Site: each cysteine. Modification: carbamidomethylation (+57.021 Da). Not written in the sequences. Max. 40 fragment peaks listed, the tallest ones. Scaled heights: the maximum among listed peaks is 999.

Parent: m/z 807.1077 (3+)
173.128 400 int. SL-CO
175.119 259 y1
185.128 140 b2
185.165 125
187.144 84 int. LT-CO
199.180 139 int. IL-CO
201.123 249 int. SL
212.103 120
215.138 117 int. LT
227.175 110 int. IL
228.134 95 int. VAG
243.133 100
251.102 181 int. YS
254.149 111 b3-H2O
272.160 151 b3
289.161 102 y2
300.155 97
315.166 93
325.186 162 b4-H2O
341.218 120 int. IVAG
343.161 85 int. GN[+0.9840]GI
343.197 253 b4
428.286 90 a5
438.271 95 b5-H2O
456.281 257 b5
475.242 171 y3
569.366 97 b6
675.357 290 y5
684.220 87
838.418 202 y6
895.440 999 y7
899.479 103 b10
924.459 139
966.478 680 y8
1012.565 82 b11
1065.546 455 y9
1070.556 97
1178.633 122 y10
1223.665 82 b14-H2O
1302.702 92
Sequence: IASAILTGN[+0.9840]GIASAIVAGYSLWNR
Match confidence: fairly confident
Lower-ranked matches: none found
Share of listed intensity explained: 87%
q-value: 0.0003
Residues whose order the peaks leave open: I1-A2, T7-G10, A12-A14, S20-L21

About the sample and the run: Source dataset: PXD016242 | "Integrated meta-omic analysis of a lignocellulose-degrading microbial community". Recorded for this sample: organism: SEM1b microbial consortium (Ruminiclostridium thermocellum, Coprothermobacter proteolyticus, Methanothermobacter thermautotrophicus and others); material: cells from culture; medium: spruce cellulose medium; time: 18 h. Peptides were produced with trypsin as the protease. The mass spectrometer used was Q Exactive, with HCD as the fragmentation method.